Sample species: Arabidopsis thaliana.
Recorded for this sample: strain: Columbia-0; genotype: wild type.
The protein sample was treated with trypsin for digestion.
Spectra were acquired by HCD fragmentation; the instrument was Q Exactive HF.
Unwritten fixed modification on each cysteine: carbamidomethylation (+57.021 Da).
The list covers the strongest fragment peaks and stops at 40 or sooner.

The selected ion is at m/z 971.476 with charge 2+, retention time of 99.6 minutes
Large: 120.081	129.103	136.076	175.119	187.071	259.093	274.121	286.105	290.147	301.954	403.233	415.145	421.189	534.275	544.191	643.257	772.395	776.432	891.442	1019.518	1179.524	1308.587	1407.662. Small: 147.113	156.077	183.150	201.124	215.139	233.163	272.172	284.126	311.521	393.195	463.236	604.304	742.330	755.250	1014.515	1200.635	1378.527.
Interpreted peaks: 147.113 y1 +K, 604.304 y5, 772.395 y7 +PA, 1014.515 y9 +EL, 1200.635 y11 +SV, 286.105 b3 +(+42.01)-GGE, 415.145 b4 +E, 544.191 b5 +E, 643.257 b6 +V, 742.330 b7 +V, 129.103 y1-18
Proposed peptide: (+42.01)-GGEEEVVSVELPAPSSWK (prob. 0.99)
Modifications: acetylation on the N-terminus; Molecular formula: C86H132N20O31; Calculated mass: 1940.9367 Da; Cleavages seen: 9 of 17; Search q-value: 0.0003; Protein: Methyl-CpG-binding domain-containing protein 11 (MBD11, Q9LW00); Neutral mass: 1940.937 Da